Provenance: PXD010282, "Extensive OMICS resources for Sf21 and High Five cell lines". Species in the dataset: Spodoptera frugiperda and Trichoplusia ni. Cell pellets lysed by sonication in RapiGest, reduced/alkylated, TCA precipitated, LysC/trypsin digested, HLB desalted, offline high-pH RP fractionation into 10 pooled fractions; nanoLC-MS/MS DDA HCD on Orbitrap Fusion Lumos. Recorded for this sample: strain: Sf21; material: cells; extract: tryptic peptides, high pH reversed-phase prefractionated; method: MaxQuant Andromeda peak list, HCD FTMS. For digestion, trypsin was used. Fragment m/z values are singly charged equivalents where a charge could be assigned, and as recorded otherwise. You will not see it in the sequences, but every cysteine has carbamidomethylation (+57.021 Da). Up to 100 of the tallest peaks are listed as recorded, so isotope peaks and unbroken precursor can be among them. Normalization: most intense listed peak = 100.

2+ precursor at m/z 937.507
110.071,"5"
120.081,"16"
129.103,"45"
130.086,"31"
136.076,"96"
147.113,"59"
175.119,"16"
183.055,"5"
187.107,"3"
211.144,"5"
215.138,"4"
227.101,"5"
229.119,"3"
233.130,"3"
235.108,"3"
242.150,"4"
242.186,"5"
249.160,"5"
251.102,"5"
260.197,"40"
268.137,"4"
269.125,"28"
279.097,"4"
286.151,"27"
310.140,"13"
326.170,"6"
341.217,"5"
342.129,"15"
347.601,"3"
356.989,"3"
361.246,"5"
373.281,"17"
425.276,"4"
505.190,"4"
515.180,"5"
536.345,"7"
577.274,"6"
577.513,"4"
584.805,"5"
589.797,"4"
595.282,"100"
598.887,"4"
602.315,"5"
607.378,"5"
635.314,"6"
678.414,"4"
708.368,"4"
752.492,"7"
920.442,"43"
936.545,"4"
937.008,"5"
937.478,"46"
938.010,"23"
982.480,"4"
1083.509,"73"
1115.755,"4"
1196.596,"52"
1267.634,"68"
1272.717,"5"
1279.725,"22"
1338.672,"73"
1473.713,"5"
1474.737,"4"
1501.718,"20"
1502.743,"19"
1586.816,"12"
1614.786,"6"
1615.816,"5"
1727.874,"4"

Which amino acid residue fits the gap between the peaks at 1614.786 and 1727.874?
Observed 113.088, residue mass 113.084, matched to leucine or isoleucine (L/I).

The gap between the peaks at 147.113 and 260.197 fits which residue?
The residue mass of leucine or isoleucine (L/I) is 113.084, which matches the gap of 113.084.

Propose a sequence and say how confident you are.
- ERPPDPIDYLAAYLLK: almost certain, 99%

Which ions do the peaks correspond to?
b(5): 595.282
immonium Y: 136.076
b(12): 1338.672
b(9): 1083.509
b(11): 1267.634
y(1): 147.113
b(10): 1196.596
y(1)-H2O: 129.103
b(8): 920.442
y(2): 260.197
y(1)-NH3: 130.086
b(2)-NH3: 269.125
b(2): 286.151
y(11): 1279.725
b(13): 1501.718
y(3): 373.281
int(PPD): 310.140
a(14): 1586.816
y(4): 536.345
b(5)-H2O: 577.274
b(14): 1614.786
int(DPI): 326.170
y(5): 607.378
int(PI): 211.144
y(2)-H2O: 242.186
int(DY-CO): 251.102
int(PIDYL): 602.315
y(6): 678.414
b(15): 1727.874
int(DY): 279.097
b(2)-H2O: 268.137
b(10)-H2O++: 589.797
int(AY): 235.108
int(ID): 229.119

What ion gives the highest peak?
The annotation at m/z 595.282 is b(5), which stands for the first 5 residues (ERPPD), charge 1+.